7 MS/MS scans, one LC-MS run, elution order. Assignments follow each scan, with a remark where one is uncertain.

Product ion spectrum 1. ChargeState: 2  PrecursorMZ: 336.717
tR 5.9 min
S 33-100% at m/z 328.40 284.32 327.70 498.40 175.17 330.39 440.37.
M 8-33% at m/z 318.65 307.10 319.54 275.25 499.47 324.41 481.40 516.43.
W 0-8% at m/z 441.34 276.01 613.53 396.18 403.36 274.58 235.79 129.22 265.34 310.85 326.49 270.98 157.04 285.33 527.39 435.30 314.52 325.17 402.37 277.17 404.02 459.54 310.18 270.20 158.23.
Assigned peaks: none made
Rank 1: no reliable match
Neutral mass: 671.419 Da

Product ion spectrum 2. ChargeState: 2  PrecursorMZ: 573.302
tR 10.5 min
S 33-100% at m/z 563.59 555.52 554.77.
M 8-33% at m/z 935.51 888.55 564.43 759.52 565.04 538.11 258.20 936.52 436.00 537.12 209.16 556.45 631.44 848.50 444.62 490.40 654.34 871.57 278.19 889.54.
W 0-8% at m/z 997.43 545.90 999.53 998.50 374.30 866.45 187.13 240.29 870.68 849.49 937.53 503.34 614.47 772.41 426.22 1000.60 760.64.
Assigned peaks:
m/z 374.30: y3
m/z 503.34: y4
m/z 631.44: y5
m/z 759.52: y6
m/z 888.55: y7
m/z 538.11: y8(2+)
m/z 258.20: b2
m/z 772.41: b6
m/z 999.53: b8
m/z 614.47: y5-17
m/z 870.68: y7-18
m/z 436.00: y7-18(2+)
m/z 240.29: b2-18
m/z 871.57: b7 or y7-17
m/z 760.64: y6 M+1
m/z 889.54: y7 M+1
m/z 1000.60: b8 M+1
Rank 1: AWEKQEVQK
Estimated confidence: secure
Molecular formula: C51H80N14O16; Bonds covered: 7 of 8; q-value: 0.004; Neutral mass: 1144.589 Da; Residues the ladder does not order: V7-Q8

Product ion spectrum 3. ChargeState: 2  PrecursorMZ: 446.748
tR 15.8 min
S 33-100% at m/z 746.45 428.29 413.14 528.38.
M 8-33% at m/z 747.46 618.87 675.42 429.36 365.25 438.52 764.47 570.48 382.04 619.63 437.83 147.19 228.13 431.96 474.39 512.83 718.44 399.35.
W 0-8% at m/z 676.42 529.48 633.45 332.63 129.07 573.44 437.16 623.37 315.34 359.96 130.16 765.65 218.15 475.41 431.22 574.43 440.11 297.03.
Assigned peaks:
m/z 147.19: y1
m/z 218.15: y2
m/z 365.25: y3
m/z 623.37: y5
m/z 399.35: b3
m/z 528.38: b4
m/z 675.42: b5
m/z 746.45: b6
m/z 129.07: y1-18
m/z 718.44: a6
m/z 437.83: prec-18(2+)
m/z 529.48: b4 M+1
m/z 676.42: b5 M+1
m/z 747.46: b6 M+1
Rank 1: LREEFAK
Estimated confidence: probable
Molecular formula: C40H65N11O12; Bonds covered: 5 of 6; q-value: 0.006; Neutral mass: 891.481 Da; Residues the ladder does not order: L1-R2

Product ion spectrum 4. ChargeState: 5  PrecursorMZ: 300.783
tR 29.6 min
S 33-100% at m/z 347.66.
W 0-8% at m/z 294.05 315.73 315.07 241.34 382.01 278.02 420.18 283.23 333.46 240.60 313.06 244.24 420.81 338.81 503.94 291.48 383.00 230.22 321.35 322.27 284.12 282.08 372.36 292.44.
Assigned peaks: none made
Rank 1: IGAHGKPVVFLHPK
Estimated confidence: favoured
Neutral mass: 1498.879 Da

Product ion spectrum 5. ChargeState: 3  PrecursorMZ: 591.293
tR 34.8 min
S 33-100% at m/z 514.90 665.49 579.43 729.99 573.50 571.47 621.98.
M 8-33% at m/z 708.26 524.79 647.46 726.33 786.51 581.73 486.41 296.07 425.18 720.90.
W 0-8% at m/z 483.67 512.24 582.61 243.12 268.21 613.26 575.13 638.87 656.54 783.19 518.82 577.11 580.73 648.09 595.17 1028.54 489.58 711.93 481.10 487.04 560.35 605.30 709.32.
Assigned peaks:
m/z 486.41: y8(2+)
m/z 1028.54: y9
m/z 514.90: y9(2+)
m/z 571.47: y10(2+)
m/z 621.98: y11(2+)
m/z 665.49: y12(2+)
m/z 729.99: y13(2+)
m/z 786.51: y14(2+)
m/z 524.79: y14(3+)
m/z 243.12: y2-18
m/z 656.54: y12-18(2+)
m/z 720.90: y13-18(2+)
m/z 296.07: b3-18
m/z 425.18: b4-18
m/z 512.24: b5-18
m/z 726.33: b7-18
Rank 1: EAIESTIGPNAYQHNK
Estimated confidence: probable
Molecular formula: C76H118N22O27; Bonds covered: 7 of 15; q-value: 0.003; Neutral mass: 1770.857 Da; Residues the ladder does not order: E1-A2, P9-K16

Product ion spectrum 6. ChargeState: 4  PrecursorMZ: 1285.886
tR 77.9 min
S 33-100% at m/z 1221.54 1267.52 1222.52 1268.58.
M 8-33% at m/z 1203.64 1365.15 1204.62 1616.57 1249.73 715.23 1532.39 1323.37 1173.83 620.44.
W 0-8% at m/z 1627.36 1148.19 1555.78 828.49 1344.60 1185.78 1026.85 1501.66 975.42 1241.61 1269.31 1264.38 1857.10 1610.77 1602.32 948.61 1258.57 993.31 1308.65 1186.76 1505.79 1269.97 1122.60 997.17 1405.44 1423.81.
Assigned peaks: none made
Rank 1: unidentified
Neutral mass: 5139.515 Da

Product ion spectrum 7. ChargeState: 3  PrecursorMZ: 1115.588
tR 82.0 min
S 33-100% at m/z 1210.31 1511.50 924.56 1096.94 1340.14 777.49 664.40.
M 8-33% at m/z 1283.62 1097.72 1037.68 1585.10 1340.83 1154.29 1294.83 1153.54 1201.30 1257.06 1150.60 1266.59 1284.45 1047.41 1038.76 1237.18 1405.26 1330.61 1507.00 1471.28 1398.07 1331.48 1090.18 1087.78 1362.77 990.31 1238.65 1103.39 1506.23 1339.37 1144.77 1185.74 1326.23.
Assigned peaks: none made
Rank 1: none found
Neutral mass: 3343.742 Da

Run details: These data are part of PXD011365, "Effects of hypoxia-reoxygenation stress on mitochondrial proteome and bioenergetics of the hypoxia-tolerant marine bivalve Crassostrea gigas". Species of origin: Magallana gigas. The protein sample was treated with trypsin for digestion. Note that fragmentation was by CID. Low-resolution MS/MS; allow 0.5 m/z on fragment masses.